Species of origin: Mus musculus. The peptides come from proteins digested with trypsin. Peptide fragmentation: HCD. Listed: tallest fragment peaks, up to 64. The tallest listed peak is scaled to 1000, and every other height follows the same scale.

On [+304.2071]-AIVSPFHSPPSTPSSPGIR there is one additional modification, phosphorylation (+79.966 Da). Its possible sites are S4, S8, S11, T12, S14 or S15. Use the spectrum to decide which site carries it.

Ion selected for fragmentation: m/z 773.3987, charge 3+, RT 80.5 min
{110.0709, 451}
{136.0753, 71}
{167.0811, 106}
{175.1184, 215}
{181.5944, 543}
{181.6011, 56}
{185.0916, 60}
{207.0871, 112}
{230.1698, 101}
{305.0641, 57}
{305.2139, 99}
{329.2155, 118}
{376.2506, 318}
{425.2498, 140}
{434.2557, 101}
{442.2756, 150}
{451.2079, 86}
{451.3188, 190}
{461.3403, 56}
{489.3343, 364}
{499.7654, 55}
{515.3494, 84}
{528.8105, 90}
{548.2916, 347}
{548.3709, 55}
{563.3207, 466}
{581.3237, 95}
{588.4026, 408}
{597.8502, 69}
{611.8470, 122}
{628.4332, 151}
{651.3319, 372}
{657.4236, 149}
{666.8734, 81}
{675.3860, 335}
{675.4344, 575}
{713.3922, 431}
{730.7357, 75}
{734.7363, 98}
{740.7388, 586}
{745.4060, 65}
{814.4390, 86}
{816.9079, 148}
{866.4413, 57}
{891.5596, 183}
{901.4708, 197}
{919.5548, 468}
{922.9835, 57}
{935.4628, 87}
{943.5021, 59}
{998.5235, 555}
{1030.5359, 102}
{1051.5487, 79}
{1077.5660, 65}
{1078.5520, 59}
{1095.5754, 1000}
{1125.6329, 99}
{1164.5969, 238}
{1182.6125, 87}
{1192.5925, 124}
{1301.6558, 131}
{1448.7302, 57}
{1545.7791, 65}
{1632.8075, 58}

S8 is the site: [+304.2071]-AIVSPFHS[+79.9663]PPSTPSSPGIR. Fits S8, not S11: y11²⁺ at 548.2916, y10 at 998.5235 and y11 at 1095.5754. A fit to b7²⁺ at 528.8105, b4 at 675.4344 and b6 at 919.5548 is obtained with S8 and not with S4. Supporting ion data: y11²⁺ at 548.2916, y10 at 998.5235 and y11 at 1095.5754. Fit: S8, not T12.

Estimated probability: 99%
Annotated peaks:
110.0709	H immonium
167.0811	int SP-H2O
175.1184	y1
185.0916	int SP
305.0641	int HS[+79.9663]
305.2139	cleaved tag
376.2506	b1
425.2498	y4-NH3
442.2756	y4
461.3403	a2
489.3343	b2
499.7654	y10²⁺
528.8105	b7²⁺
548.2916	y11²⁺
563.3207	b8-H3PO4²⁺
588.4026	b3
611.8470	b9-H3PO4²⁺
651.3319	y13-H3PO4²⁺
657.4236	b4-H2O
675.4344	b4
713.3922	y7
740.7388	prec-H3PO4³⁺
814.4390	y8
816.9079	y16-H3PO4²⁺
866.4413	y17-H3PO4²⁺
891.5596	a6
901.4708	y9
919.5548	b6
922.9835	y18-H3PO4²⁺
998.5235	y10
1077.5660	y11-H2O
1078.5520	y11-NH3
1095.5754	y11
1125.6329	b8-H3PO4
1164.5969	y12-H3PO4
1301.6558	y13-H3PO4
1448.7302	y14-H3PO4
1545.7791	y15-H3PO4
1632.8075	y16-H3PO4